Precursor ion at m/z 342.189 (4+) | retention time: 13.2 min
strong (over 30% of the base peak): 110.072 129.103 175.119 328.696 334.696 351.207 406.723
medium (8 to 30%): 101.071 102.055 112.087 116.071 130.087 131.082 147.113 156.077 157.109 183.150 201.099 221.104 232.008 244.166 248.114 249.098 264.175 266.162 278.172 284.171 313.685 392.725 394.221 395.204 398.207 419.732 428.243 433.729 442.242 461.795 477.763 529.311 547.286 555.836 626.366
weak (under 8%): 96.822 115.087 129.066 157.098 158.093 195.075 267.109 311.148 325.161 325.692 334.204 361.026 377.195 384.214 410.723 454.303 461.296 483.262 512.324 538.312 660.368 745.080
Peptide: RRLEEQAAQHK
Confidence: 0.99
PTMs: none
Formula: C56H96N22O18
Theoretical neutral mass: 1364.7273 Da
Matched intensity: 45%
Bond coverage: 7 of 10
Protein match: Plectin (PLEC, Q15149)
Protein positions: 2015-2025
Organism: Homo sapiens
Identified fragments: immonium Q 101.071 | immonium E 102.055 | immonium H 110.072 | immonium R-NH3 112.087 | y1-H2O 129.103 | y1-NH3 130.087 | y1 147.113 | b2++ 157.109 | y2-H2O 266.162 | b4++ 278.172 | y2 284.171 | y3-H2O 394.221 | y3-NH3 395.204 | b6-NH3++ 398.207 | b6++ 406.723 | b7-NH3++ 433.729 | b7++ 442.242 | b8++ 477.763 | b4-NH3 538.312

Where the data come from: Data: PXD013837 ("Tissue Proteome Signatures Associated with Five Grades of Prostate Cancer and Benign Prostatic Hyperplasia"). In terms of species, the sample is from Homo sapiens. Label-free proteomics profiled prostate tissues from prostate cancer patients across five Gleason-based grades relative to benign prostatic hyperplasia to find proteins that separate low and high grade disease. This deposit contains only the five benign prostatic hyperplasia tissues. The sample: material: prostate tissue; clinical group: benign prostatic hyperplasia. The digestion used trypsin. Tandem mass spectra were obtained on Q Exactive by means of HCD fragmentation.